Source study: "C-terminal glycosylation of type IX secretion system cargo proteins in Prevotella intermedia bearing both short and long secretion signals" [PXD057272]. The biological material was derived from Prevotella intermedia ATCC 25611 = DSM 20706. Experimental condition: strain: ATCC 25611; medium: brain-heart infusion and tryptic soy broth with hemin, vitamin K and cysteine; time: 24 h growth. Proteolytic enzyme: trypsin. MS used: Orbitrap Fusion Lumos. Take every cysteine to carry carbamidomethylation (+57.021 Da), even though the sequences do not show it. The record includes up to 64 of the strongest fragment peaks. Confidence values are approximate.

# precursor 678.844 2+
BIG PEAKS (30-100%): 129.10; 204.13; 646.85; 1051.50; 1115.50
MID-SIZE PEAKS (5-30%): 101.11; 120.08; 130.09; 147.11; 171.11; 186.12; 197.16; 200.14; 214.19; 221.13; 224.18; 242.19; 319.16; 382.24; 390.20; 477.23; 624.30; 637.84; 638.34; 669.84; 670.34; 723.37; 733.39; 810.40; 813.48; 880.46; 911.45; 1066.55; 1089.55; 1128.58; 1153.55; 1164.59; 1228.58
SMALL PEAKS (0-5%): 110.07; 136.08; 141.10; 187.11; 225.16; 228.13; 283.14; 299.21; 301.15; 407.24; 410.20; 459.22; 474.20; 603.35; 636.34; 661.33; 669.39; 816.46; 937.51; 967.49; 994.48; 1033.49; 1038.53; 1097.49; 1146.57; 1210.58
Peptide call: KIGM[+15.9949]TSVFSADGK, high, 99%
Share of listed intensity explained: 85%
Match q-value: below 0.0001
Protein: Large ribosomal subunit protein uL3 (rplC, A0A0S3UJT6)
Position in protein: 8-20
Protein's organism: Prevotella intermedia
Measured neutral mass: 1355.673 Da
Order not fixed by the main ion series: none
Annotated peaks: 101.11: a1; 120.08: immonium F; 129.10: y1-H2O; 130.09: y1-NH3; 147.11: y1; 171.11: internal-IG; 186.12: y2-H2O; 187.11: y2-NH3; 204.13: y2; 214.19: a2; 224.18: b2-H2O; 225.16: b2-NH3; 242.19: b2; 299.21: b3; 301.15: y3-H2O; 319.16: y3; 382.24: b4-CH4SO; 390.20: y4; 459.22: y5-H2O; 477.23: y5; 624.30: y6; 646.85: precursor-CH4SO 2+; 669.39: b7-CH4SO; 669.84: precursor-H2O 2+; 670.34: precursor-NH3 2+; 723.37: y7; 733.39: b7; 810.40: y8; 816.46: b8-CH4SO; 880.46: b8; 911.45: y9; 967.49: b9; 994.48: y10-CH4SO; 1038.53: b10; 1051.50: y11-CH4SO; 1089.55: b11-CH4SO; 1097.49: y11-H2O; 1115.50: y11; 1146.57: b12-CH4SO; 1153.55: b11; 1164.59: y12-CH4SO; 1210.58: b12; 1228.58: y12